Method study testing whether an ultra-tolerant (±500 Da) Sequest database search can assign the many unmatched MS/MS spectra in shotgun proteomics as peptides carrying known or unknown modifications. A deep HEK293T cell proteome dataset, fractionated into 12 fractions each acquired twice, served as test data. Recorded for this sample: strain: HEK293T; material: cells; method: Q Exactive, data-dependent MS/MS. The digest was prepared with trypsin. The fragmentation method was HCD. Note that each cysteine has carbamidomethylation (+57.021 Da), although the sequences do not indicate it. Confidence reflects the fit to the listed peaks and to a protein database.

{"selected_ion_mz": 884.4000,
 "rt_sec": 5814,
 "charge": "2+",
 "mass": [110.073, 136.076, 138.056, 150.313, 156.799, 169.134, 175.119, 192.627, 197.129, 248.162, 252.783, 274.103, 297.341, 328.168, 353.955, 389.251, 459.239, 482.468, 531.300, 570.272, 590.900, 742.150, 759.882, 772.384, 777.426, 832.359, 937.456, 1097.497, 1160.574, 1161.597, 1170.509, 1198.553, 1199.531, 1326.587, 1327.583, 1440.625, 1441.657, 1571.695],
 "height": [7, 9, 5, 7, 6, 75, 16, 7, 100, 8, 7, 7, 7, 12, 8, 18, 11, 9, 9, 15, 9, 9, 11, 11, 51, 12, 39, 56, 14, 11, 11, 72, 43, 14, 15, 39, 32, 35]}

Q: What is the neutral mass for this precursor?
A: M = (m/z − 1.00728) × 2 = 1766.785 Da.

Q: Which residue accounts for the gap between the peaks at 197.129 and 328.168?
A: The separation is 131.039, consistent with methionine (M) at residue mass 131.040.

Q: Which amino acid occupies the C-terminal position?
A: Arginine [R].

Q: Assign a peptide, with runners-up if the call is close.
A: PVMNQTCCPQYTIR - 0.99

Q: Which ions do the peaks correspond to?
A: 136.076 = immonium Y, 169.134 = a2, 175.119 = y1, 197.129 = b2, 328.168 = b3, 389.251 = y3, 570.272 = b5, 777.426 = y6, 937.456 = y7, 1097.497 = y8, 1198.553 = y9, 1326.587 = y10, 1327.583 = y10 isotope, 1440.625 = y11, 1571.695 = y12

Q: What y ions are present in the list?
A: y1, y3, y6, y7, y8, y9, y10, y11 and y12.

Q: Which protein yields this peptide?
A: Arginyl-tRNA--protein transferase 1 (ATE1, O95260), residues 65 to 78.

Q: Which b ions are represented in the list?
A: b2, b3 and b5.

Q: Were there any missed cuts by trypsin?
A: Missed sites: 0.